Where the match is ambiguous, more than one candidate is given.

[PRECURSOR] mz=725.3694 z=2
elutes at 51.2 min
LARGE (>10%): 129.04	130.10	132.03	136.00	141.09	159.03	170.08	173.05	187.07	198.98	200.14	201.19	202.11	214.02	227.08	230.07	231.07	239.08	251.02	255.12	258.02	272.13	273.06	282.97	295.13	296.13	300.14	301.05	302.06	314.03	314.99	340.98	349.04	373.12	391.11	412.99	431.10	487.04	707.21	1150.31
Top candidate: WIESLSNTKEDK
ID confidence: 60%
Measured neutral mass: 1448.724 Da
Assigned peaks:
129.04: y1-H2O
130.10: y1-NH3
272.13: a2
300.14: b2
373.12: y3-H2O
391.11: y3
1150.31: y10

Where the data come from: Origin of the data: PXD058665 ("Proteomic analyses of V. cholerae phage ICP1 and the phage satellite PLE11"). Species in the dataset: Vibrio cholerae O1 biovar El Tor str. N16961 and Vibrio phage ICP1_2006_E. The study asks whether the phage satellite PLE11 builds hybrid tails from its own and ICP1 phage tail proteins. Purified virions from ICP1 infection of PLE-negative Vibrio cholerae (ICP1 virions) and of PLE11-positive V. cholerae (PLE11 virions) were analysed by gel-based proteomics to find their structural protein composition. Sample details: strain: ICP1_2006_Dha_E deltaCRISPR deltacas2-3; material: purified ICP1 virions; genotype: PLE-negative host; treatment: infection with ICP1_2006_Dha_E deltaCRISPR deltacas2-3 at MOI 2.5. Digestion of the proteins employed trypsin. Which instrument and fragmentation? Orbitrap Fusion Lumos and HCD. Fragment m/z values are accurate only to about 0.5.